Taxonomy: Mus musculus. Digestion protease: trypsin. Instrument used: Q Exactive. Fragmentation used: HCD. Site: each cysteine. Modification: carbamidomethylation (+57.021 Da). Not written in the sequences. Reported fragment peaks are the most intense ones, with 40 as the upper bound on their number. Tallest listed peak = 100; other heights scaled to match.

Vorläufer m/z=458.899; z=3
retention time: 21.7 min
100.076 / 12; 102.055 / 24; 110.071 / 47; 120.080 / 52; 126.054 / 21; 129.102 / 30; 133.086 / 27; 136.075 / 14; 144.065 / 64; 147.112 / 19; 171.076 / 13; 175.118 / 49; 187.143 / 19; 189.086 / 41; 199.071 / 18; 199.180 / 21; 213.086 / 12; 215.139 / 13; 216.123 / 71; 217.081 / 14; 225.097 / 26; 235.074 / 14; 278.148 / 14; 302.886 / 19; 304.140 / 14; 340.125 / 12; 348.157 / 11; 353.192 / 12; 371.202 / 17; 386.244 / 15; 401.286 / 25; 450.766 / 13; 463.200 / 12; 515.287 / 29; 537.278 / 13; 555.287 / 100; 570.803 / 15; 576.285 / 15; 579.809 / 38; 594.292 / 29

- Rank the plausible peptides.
    DTEEEVRDIIR (prob. 0.99)

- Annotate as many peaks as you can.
  immonium E = 102.055 | y1 = 175.118 | a2 = 189.086 | b2-H2O = 199.071 | b2 = 217.081 | int(VRD) = 371.202 | y6++ = 386.244 | y3 = 401.286 | y7++ = 450.766 | y8++ = 515.287 | y9-H2O++ = 570.803 | y9++ = 579.809

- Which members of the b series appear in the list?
  b2.

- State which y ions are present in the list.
  y1, y3, y6, y7, y8 and y9.

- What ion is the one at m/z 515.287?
  You are looking at y8++ at m/z 515.287, which corresponds to the last 8 residues (EEVRDIIR), charge 2+.